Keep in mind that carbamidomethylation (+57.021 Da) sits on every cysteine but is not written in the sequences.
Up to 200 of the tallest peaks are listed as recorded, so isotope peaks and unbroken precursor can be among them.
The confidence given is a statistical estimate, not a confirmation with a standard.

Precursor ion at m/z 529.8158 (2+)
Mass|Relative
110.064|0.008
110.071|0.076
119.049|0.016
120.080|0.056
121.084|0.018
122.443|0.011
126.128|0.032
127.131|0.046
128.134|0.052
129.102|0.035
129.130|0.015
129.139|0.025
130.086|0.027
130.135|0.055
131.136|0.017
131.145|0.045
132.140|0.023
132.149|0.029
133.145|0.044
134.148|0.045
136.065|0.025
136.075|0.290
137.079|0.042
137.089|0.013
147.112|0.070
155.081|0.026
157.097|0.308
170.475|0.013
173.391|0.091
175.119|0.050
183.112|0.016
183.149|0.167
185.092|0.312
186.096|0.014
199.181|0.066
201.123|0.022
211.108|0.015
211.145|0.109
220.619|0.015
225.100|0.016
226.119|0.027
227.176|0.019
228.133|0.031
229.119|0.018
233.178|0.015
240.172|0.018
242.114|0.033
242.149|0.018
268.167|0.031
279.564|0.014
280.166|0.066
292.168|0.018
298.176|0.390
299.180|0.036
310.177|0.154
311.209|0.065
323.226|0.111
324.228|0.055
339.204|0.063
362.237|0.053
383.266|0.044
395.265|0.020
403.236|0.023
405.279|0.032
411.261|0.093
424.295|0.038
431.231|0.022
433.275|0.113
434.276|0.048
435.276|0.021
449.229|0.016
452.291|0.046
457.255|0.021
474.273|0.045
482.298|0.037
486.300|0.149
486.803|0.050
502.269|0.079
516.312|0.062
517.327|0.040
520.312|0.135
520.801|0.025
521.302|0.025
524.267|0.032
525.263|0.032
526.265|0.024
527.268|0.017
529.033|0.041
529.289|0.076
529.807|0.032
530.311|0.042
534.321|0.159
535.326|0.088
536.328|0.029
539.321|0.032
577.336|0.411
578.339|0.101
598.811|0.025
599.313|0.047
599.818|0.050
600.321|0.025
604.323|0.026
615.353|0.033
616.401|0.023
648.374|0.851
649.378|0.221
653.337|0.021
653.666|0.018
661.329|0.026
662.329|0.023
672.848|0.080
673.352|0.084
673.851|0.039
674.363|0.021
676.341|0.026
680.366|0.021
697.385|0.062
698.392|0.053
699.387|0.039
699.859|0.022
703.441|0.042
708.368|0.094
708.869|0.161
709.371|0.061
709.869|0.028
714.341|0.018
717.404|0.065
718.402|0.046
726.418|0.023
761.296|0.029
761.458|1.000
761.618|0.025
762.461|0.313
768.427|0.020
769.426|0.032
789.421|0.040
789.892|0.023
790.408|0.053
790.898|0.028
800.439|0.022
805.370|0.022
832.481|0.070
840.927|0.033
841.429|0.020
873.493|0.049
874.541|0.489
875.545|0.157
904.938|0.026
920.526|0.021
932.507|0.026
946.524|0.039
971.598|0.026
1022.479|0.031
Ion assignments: 129.102 = y1-H2O, 130.086 = y1-NH3, 136.075 = Y immonium, 137.079 = Y immonium isotope, 147.112 = y1, 155.081 = int(GP), 157.097 = a2, 183.149 = int(PI-CO), 185.092 = b2, 186.096 = b2 isotope, 199.181 = int(II-CO), 211.145 = int(PI), 226.119 = int(AGP), 227.176 = int(II), 242.149 = int(IAG), 268.167 = int(GPI), 280.166 = b3-H2O, 292.168 = y2-H2O, 298.176 = b3, 299.180 = b3 isotope, 310.177 = y2, 324.228 = int(PII), 339.204 = int(IAGP), 383.266 = a4, 395.265 = int(PIIA), 411.261 = b4, 431.231 = int(GPIY), 452.291 = int(PIIAG), 482.298 = b5, 486.300 = y9++, 486.803 = y9++ isotope, 520.312 = y4, 521.302 = parent-NH3++, 539.321 = b6, 577.336 = y5, 578.339 = y5 isotope, 648.374 = y6, 649.378 = y6 isotope, 761.458 = y7, 762.461 = y7 isotope, 874.541 = y8, 875.545 = y8 isotope, 971.598 = y9
Best candidate: SPIIAGPIYK
Posterior probability: 0.99
Competing matches: -
Chemical formula: C51H83N11O13; Calculated mass: 1057.6172 Da; Precursor error: -0.1 ppm; Cleavages seen: 8 of 9; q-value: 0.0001; Species: Ferrimicrobium acidiphilum; Observed mass: 1057.617 Da; Order not fixed by the main ion series: P7-I8
Further peaks fit a co-eluting peptide: LNESVGSILK [z=2] - 228.133 = b2, 616.401 = y6, 703.441 = y7, 832.481 = y8, 946.524 = y9

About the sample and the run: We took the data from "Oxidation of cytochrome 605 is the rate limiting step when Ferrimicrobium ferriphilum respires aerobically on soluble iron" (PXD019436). Species sampled: Ferrimicrobium acidiphilum DSM 19497. The sample: run type: fraction series; strain: DSM 19497; material: cells; fraction: basic reverse phase fraction 10. Cleaved with trypsin. The instrument was Orbitrap Fusion, and the fragmentation method was HCD.